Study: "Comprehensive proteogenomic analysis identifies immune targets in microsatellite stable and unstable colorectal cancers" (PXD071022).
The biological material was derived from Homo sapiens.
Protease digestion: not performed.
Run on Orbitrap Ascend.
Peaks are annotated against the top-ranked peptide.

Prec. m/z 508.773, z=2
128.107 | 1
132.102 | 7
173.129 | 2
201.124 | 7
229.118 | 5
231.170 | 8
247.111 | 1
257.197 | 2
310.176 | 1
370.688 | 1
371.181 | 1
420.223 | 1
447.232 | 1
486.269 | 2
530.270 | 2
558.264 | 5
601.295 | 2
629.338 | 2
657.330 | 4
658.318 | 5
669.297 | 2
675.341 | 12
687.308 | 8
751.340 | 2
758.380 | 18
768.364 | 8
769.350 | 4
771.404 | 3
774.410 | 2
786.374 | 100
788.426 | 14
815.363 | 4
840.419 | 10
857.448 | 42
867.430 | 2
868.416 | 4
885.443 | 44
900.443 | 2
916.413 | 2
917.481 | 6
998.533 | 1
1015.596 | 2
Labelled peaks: 132.10: y1, 231.17: y2, 788.43: y7, 229.12: b2, 486.27: b4, 601.30: b5, 658.32: b6, 786.37: b7, 885.44: b8, 771.40: y7-NH3, 900.44: y8-NH3, 768.36: b7-H2O, 769.35: b7-NH3, 867.43: b8-H2O, 868.42: b8-NH3, 201.12: a2, 758.38: a7, 857.45: a8
Hits:
#1 VETRDGQVI, 99%
Chemical formula: C42H73N13O16 | Calculated mass: 1015.5298 Da | Share of listed intensity explained: 78% | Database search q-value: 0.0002 | Protein: Vimentin (VIM, P08670) | Order taken from the database: V1-E2, T3-R4